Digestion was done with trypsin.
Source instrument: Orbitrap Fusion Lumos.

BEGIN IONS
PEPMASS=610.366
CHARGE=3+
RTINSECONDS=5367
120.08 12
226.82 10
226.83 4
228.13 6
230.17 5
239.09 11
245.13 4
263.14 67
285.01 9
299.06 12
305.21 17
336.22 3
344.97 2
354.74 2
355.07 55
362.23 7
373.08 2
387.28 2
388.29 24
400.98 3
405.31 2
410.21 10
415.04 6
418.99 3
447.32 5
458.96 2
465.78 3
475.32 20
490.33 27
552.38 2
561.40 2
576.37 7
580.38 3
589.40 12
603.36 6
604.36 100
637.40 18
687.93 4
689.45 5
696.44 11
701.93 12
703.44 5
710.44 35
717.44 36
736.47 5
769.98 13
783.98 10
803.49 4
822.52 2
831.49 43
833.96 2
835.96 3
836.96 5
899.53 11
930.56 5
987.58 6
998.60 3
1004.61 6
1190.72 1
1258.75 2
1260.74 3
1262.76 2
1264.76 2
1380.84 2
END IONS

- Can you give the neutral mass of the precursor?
  1828.076 Da, where the mass equals 3 times (m/z − 1.00728).

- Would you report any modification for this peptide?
  Yes. To report: a TMTpro tag on the N-terminus and a TMTpro tag on K8.

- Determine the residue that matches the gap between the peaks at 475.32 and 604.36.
  The separation is 129.04, consistent with glutamate (E) at residue mass 129.04.

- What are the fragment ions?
  120.08 is imm(F); 228.13 is int. IN; 245.13 is y2-H2O; 263.14 is y2; 305.21 is whole tag; 362.23 is b1; 410.21 is y3; 447.32 is a2; 475.32 is b2; 490.33 is int. GK[+304.2071]; 552.38 is int. K[+304.2071]F-CO; 576.37 is a3; 580.38 is int. K[+304.2071]F; 589.40 is int. VGK[+304.2071]; 604.36 is b3; 637.40 is int. GK[+304.2071]F; 689.45 is a4; 701.93 is b8-NH3++; 703.44 is int. NVGK[+304.2071]; 710.44 is b8++; 717.44 is b4; 736.47 is int. VGK[+304.2071]F; 783.98 is b9++; 803.49 is a5; 831.49 is b5; 899.53 is y5; 930.56 is b6; 987.58 is b7; 998.60 is y6

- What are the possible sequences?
  1) [+304.2071]-GLEINVGK[+304.2071]FPF | 0.99